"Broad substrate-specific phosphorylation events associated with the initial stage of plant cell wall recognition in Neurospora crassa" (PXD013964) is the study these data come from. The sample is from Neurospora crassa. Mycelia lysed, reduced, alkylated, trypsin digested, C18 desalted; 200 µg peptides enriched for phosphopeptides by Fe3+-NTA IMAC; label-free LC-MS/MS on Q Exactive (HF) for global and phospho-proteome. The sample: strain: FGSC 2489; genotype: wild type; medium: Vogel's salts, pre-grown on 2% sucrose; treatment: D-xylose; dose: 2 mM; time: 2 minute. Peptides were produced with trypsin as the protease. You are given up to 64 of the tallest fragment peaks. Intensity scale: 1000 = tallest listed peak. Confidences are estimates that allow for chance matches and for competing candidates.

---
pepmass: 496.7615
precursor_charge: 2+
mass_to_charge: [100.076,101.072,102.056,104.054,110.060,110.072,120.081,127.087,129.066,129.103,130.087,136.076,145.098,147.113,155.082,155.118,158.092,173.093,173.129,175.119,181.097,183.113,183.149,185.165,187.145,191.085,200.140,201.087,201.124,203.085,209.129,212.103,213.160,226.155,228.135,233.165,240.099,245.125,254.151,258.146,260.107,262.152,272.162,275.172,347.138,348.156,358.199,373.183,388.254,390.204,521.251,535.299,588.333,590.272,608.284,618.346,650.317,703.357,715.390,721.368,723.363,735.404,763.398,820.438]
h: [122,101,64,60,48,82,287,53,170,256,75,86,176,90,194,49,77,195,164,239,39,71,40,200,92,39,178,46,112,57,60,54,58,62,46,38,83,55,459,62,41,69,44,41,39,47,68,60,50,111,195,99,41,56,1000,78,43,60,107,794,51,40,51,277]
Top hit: ATVLSMQSR
Posterior probability: 0.99
Chemical formula: C40H73N13O14S
Error: -3.6 ppm
Intensity explained: 61%
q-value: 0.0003
Taxon: Neurospora crassa
Order not shown by the fragments: A1-T2, M6-Q7
Peak annotations:
175.12,y1
262.15,y2
521.25,y4
608.28,y5
721.37,y6
820.44,y7
173.09,b2
272.16,b3
158.09,y1-NH3
245.13,y2-NH3
373.18,y3-NH3
590.27,y5-H2O
703.36,y6-H2O
155.08,b2-H2O
254.15,b3-H2O
145.10,a2
173.13,int(TV-CO)
183.11,int(TV-H2O)
185.17,int(VL-CO)
201.12,int(TV)
213.16,int(VL)
260.11,int(MQ)
347.14,int(SMQ)
101.07,immonium Q
104.05,immonium M